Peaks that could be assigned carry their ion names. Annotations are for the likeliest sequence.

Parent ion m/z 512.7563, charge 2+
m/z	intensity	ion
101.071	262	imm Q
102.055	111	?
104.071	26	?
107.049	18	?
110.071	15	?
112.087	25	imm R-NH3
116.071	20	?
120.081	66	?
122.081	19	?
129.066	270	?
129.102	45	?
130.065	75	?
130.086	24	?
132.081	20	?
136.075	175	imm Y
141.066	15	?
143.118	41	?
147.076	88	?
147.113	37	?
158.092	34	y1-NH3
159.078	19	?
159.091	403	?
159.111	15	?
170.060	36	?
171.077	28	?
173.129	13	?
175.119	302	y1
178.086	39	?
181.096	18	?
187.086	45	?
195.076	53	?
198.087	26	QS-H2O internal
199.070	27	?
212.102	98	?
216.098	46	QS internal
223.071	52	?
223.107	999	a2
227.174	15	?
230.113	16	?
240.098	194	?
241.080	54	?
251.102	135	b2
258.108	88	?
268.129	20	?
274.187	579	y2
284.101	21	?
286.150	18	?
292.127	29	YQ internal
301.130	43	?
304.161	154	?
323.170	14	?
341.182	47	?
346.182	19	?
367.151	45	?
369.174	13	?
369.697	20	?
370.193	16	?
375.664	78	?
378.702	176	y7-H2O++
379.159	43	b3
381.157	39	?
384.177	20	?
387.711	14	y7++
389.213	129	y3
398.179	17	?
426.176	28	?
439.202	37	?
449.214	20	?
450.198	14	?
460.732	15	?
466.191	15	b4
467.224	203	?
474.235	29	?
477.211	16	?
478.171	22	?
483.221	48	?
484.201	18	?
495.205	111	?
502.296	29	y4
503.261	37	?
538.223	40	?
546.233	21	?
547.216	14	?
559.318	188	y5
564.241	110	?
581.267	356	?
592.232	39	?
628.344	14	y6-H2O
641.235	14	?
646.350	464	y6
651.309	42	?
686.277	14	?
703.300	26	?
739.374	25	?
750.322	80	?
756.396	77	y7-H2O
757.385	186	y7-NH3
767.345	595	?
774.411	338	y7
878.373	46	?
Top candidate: SYQSGIDVR
Chance of being right: 99%
Theoretical neutral mass: 1023.4985 Da
Explained intensity: 48%
Measured neutral mass: 1023.498 Da

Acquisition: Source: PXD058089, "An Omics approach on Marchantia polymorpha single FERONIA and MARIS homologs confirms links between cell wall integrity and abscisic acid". organism=Marchantia polymorpha. Conditions of this sample: run type: fraction series; material: thallus with rhizoids; pooled conditions: Tak-1, Tak-2, Mpfer-1, Mpmri-1; extract: strong cation exchange fractionation; fraction: SCX fraction 6. Protease for the digest: trypsin. Acquisition: HCD on Q Exactive Plus.